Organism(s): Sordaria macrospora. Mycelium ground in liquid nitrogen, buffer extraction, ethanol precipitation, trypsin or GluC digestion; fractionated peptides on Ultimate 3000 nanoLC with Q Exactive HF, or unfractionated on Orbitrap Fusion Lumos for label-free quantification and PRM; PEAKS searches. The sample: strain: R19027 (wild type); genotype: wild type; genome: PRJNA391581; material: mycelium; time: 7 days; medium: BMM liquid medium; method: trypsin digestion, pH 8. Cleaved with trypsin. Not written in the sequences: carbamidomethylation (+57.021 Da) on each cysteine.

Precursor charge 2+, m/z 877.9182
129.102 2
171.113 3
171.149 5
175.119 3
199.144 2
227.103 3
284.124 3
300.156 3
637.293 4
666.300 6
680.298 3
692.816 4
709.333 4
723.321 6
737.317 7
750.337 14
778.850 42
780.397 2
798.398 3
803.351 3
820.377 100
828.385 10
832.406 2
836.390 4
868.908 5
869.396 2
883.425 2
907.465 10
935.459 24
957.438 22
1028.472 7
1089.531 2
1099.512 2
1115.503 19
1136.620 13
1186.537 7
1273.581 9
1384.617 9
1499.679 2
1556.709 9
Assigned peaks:
820.377,y7
778.850,y15++
935.459,b10
957.438,y8
1115.503,y10
750.337,y14++
828.385,y16++
907.465,a10
1384.617,y13-H2O
1556.709,y15
1273.581,y12
1186.537,y11
1028.472,y9
723.321,y6
666.300,y5
868.908,precursor-H2O++
171.149,a2
637.293,y12++
709.333,b15++
692.816,y13-H2O++
803.351,y7-NH3
175.119,y1
227.103,PE internal
284.124,GPE internal
798.398,b9
1089.531,b12
780.397,b9-H2O
199.144,b2
1499.679,y14
869.396,precursor-NH3++
Leading candidate: VVGPESASAHPGPACYR (prob. 0.99)
Modifications: only the fixed ones; Monoisotopic mass: 1753.8206 Da; Explained intensity: 90%; Cleavages seen: 13 of 16; Organism: Sordaria macrospora; Order not fixed by the main ion series: P4-E5, P13-C15